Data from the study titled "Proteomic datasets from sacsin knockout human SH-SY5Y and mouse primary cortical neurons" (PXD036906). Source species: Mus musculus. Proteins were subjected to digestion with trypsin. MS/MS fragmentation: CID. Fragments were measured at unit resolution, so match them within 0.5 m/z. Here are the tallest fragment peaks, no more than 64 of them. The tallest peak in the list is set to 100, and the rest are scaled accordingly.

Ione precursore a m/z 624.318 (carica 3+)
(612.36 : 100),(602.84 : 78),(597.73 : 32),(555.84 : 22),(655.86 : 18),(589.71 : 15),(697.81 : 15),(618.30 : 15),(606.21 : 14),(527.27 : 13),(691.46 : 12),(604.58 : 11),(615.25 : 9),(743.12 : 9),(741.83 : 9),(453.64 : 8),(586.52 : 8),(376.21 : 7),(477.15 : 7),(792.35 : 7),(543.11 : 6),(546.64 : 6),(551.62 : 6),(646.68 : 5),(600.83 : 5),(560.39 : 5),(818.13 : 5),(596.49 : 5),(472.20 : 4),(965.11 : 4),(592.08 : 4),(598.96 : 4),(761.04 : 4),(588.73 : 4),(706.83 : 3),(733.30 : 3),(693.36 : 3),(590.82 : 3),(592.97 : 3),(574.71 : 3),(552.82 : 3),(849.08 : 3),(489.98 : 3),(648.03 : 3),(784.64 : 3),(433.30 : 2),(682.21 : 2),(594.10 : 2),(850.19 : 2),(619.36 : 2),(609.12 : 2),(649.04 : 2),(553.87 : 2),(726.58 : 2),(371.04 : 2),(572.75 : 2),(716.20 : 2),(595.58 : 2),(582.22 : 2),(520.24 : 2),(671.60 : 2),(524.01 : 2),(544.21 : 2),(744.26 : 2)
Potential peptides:
1. (+42.01)-ASSTTASLGFHYETK(+229.16): very high
Mods: acetylation on the N-terminus and a TMT 6/10/11-plex tag on K15
Formula: C80[13C]4H128N19[15N]O28
Calculated monoisotopic mass: 1869.9311 Da
Matched intensity: 44%
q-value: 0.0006
Peak assignments:
y1 376.21
y5 2+ 453.64
y2 477.15
y6 2+ 527.27
y7 2+ 555.84
y3 606.21
y8 2+ 612.36
p-H2O 3+ 618.30
y9 2+ 655.86
y10 2+ 691.46
b13 2+ 697.81
y11 2+ 741.83